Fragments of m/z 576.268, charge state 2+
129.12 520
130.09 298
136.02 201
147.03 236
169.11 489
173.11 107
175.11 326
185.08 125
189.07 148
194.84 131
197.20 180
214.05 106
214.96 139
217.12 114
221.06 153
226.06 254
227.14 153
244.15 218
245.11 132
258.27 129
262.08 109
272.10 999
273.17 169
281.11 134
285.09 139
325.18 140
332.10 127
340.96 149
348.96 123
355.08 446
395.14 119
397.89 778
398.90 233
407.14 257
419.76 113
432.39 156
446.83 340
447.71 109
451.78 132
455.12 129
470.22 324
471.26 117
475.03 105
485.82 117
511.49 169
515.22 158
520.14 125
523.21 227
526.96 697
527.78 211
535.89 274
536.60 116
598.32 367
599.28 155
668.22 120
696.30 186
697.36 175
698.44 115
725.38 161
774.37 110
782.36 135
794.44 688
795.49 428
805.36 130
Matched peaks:
175.11	y1 +R
272.10	y2 +P
696.30	y5 +KES(+79.97)
446.83	y7²⁺ +PV
129.12	b2 +AG
470.22	y4-H3PO4
598.32	y5-H3PO4
794.44	y7-H3PO4
782.36	b8-H3PO4
526.96	precursor-H3PO4²⁺
471.26	y4-H3PO4 iso1
599.28	y5-H3PO4 iso1
Matches:
1) AGMPVKES(+79.97)PR	firm
Mods: phosphorylation on S8 | Bonds covered: 5 of 9 | Protein's organism: Mus musculus | Measured neutral mass: 1150.521 Da | Order not shown by the fragments: A1-G2, P4-V5, K6-S8

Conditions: The biological material was derived from Mus musculus. Instrument: Orbitrap Fusion Lumos. Fragment tolerance: 0.5 m/z.